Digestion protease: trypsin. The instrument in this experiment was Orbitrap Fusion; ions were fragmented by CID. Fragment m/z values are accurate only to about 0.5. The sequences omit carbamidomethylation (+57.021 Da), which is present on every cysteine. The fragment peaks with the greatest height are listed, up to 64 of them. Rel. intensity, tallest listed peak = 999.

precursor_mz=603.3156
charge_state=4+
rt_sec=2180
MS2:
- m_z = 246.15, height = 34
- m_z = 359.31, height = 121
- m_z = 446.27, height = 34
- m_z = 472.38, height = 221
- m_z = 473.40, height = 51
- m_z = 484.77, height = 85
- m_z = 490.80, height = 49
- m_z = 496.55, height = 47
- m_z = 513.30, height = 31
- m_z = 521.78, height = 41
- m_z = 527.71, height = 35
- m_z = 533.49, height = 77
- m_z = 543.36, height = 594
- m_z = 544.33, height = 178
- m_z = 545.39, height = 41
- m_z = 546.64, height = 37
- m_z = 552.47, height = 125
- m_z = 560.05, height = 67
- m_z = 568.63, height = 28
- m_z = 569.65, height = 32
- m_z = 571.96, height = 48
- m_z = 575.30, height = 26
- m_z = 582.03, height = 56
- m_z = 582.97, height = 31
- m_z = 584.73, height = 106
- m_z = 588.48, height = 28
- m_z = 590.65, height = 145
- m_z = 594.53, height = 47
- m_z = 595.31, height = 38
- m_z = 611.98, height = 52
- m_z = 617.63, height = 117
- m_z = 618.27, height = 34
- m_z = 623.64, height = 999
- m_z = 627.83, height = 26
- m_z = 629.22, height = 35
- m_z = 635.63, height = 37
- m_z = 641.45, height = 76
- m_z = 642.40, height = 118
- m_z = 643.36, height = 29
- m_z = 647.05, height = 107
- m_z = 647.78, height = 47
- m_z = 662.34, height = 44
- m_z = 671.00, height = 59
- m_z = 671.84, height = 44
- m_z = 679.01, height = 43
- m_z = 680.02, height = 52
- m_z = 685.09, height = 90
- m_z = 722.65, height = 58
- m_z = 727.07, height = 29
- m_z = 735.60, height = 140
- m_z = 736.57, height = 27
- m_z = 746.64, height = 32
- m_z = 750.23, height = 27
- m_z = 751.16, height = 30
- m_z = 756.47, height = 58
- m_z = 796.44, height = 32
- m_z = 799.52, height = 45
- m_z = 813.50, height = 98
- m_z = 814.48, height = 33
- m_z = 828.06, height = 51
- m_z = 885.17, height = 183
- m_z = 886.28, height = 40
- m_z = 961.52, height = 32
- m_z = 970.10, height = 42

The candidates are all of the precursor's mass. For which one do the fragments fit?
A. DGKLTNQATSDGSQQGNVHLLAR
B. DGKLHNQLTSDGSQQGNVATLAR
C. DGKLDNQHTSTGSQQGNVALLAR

C

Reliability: 99%
Peak assignments: 623.64 -> b18(3+); 543.36 -> y5; 472.38 -> y4; 885.17 -> b17(2+); 544.33 -> y5 M+1; 735.60 -> b14(2+); 552.47 -> b16(3+); 359.31 -> y3; 642.40 -> y6; 647.05 -> b19(3+); 813.50 -> y8; 756.47 -> y7; 473.40 -> y4 M+1; 970.10 -> b19(2+); 246.15 -> y2; 814.48 -> y8 M+1; 796.44 -> y8-NH3; 627.83 -> b12(2+)